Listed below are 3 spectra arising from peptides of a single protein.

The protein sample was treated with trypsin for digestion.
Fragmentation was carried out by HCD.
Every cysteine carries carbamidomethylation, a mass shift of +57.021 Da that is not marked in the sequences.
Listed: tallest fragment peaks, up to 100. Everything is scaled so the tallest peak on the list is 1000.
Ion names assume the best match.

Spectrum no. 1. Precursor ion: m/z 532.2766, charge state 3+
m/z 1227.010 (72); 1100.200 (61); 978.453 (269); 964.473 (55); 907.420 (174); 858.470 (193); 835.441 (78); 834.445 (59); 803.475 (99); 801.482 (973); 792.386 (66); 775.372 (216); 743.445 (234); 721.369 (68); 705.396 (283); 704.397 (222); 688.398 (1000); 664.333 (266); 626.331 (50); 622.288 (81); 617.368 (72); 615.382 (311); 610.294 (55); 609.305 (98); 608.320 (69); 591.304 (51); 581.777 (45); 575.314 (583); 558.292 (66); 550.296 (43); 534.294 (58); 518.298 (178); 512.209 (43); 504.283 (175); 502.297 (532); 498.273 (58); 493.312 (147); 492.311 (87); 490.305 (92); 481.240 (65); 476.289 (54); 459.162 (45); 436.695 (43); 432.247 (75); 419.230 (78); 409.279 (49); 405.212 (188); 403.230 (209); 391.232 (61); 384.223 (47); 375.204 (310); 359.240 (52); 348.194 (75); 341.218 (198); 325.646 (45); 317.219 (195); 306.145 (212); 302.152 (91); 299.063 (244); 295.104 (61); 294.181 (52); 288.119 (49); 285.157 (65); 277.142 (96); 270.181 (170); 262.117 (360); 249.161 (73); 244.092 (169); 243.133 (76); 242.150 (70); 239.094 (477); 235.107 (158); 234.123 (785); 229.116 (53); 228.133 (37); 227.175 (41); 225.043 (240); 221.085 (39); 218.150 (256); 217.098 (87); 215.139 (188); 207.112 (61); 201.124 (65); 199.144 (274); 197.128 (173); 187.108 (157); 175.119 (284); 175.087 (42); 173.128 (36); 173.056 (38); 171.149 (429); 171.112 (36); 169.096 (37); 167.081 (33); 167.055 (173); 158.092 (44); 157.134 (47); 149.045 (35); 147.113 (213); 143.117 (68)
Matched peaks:
mz,ion
147.113,y1
218.150,y2
317.219,y3
432.247,y4
664.333,y6
792.386,y7
907.420,y8
978.453,y9
199.144,b2
270.181,b3
341.218,b4
504.283,b5
617.368,b6
688.398,b7
201.124,y2-NH3
775.372,y7-NH3
171.149,a2
476.289,a5
242.150,int VAA
306.145,int AAY
348.194,int AYL
405.212,int VAAY
419.230,int AAYL
Proposed sequence: VVAAYLADQMTDVAK
Assignment confidence: secure

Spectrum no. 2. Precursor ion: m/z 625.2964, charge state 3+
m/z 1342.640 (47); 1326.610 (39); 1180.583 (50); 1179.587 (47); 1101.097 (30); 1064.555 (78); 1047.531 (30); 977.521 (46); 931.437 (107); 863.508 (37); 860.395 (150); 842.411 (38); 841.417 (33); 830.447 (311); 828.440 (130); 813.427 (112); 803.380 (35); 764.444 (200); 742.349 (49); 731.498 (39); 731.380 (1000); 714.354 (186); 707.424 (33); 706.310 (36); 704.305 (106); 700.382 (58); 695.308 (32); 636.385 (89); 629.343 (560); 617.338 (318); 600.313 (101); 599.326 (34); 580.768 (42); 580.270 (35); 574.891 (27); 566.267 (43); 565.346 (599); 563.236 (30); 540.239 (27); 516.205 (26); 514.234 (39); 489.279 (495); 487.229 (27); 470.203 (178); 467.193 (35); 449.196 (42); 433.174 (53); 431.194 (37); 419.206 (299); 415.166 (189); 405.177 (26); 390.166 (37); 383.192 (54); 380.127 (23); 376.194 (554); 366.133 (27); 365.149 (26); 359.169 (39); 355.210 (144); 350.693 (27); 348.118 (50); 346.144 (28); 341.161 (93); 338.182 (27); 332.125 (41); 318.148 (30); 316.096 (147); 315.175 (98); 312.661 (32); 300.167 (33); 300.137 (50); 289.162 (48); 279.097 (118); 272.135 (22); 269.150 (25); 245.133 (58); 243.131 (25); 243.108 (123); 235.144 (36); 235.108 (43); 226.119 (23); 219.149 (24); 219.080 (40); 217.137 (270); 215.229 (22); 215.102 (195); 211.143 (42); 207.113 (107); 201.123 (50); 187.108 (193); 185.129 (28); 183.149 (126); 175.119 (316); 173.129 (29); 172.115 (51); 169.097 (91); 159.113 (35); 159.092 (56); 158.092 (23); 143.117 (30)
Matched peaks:
mz,ion
175.119,y1
289.162,y2
376.194,y3
489.279,y4
617.338,y5
731.380,y6
830.447,y7
977.521,y8
1064.555,y9
1179.587,y10
1342.640,y11
215.102,b2
346.144,b3
433.174,b4
695.308,b6
158.092,y1-NH3
272.135,y2-NH3
359.169,y3-NH3
599.326,y5-H2O
600.313,y5-NH3
300.167,y5-H2O^2+
714.354,y6-NH3
813.427,y7-NH3
1047.531,y9-NH3
415.166,b4-H2O
514.234,b5-H2O
187.108,a2
318.148,a3
173.129,int IS-CO
201.123,int IS
207.113,int SF-CO
219.080,int MS
235.108,int SF
243.108,int NQ
279.097,int YD
1180.583,y10 isotope
Proposed sequence: VDMSVYDSFVNQISNR
Assignment confidence: secure

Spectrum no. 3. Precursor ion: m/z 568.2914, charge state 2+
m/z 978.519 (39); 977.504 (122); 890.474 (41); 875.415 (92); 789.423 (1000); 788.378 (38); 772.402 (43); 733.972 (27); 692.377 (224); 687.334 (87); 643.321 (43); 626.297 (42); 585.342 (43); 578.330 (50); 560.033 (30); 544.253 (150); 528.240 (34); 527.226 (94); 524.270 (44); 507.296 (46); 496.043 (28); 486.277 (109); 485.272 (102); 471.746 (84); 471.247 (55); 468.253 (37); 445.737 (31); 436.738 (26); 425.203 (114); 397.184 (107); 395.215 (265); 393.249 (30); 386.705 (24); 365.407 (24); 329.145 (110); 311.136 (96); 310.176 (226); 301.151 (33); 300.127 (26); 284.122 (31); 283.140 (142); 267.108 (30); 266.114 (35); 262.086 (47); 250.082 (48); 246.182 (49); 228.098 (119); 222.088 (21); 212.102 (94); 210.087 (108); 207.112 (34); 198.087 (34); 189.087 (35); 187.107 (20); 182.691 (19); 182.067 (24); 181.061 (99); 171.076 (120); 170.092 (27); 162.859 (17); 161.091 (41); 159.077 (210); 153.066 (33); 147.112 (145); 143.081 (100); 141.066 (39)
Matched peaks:
mz,ion
147.112,y1
246.182,y2
393.249,y3
507.296,y4
578.330,y5
692.377,y6
789.423,y7
395.215,y7^2+
890.474,y8
445.737,y8^2+
977.504,y9
159.077,b2
772.402,y7-NH3
386.705,y7-NH3^2+
436.738,y8-H2O^2+
141.066,b2-H2O
228.098,b3-H2O
329.145,b4-H2O
161.091,int TS-CO
171.076,int TS-H2O
189.087,int TS
212.102,int PN
283.140,int PNA
397.184,int PNAN
544.253,int PNANF
643.321,int PNANFV
Proposed sequence: GTSTPNANFVK
Assignment confidence: secure
Probable co-eluting peptide: NM[Oxidation]STYVDYK, 2+, precursor 568.75. Ions: b2 262.086, y2 310.176, y3 425.203, y4 524.270, y5 687.334, y6 788.378, y7 875.415

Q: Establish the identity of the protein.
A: Chemotaxis protein MotB (B9G79_03135, A0A1Z3N583, Bdellovibrio bacteriovorus).

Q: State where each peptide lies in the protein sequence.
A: VVAAYLADQMTDVAK (115-129), GTSTPNANFVK (151-161), VDMSVYDSFVNQISNR (273-288).

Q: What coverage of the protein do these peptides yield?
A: covered=42; length=318 residues; coverage=13%